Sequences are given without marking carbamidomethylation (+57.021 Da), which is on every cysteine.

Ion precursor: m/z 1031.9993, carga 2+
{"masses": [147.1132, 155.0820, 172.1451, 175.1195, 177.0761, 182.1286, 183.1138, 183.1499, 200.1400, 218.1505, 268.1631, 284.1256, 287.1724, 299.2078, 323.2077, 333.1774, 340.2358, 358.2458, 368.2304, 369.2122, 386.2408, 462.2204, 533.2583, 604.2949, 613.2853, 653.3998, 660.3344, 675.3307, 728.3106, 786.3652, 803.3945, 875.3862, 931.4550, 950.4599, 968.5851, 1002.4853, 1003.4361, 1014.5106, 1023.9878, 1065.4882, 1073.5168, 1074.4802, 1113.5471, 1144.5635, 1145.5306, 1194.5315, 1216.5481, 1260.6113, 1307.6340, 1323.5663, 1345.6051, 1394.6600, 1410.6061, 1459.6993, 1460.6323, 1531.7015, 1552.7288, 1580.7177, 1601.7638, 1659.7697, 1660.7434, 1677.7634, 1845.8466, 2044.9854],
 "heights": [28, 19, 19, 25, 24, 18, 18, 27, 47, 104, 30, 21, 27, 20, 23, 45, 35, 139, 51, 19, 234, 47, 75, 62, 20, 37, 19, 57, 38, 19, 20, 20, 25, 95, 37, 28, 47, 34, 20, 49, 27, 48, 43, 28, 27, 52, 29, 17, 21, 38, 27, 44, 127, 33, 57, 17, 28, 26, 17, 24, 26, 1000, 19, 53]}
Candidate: KASVPGLSEEDFQAAAEDAK
Est. probability: 99%
Error: -0.7 ppm
Share of listed intensity explained: 74%
Bond coverage: 17 of 19
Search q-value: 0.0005
Protein's organism: Streptomyces rimosus
Observed mass: 2061.984 Da
Termini: one end was not made by the enzyme
Order not fixed by the main ion series: K1-A2, G6-L7
Annotation: 147.11 = y1; 155.08 = PG internal; 172.15 = a2; 182.13 = b2-H2O; 183.11 = b2-NH3; 200.14 = b2; 218.15 = y2; 287.17 = b3; 333.18 = y3; 358.25 = a4; 368.23 = b4-H2O; 369.21 = b4-NH3; 386.24 = b4; 462.22 = y4; 533.26 = y5; 604.29 = y6; 613.29 = PGLSEE internal; 653.40 = b7; 675.33 = y7; 786.37 = y8-NH3; 803.39 = y8; 950.46 = y9; 1065.49 = y10; 1113.55 = b11; 1194.53 = y11; 1260.61 = b12; 1323.57 = y12; 1410.61 = y13; 1459.70 = b14; 1580.72 = y15; 1660.74 = y16-NH3; 1677.76 = y16; 1845.85 = b18

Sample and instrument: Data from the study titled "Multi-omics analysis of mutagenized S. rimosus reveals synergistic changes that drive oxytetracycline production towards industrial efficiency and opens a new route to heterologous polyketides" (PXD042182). The sample was sourced from Streptomyces rimosus subsp. rimosus. Conditions of this sample: material: cells. Protease: trypsin. Analysis was carried out on Q Exactive HF. Charge deconvolution was applied to those fragments whose charge was readable.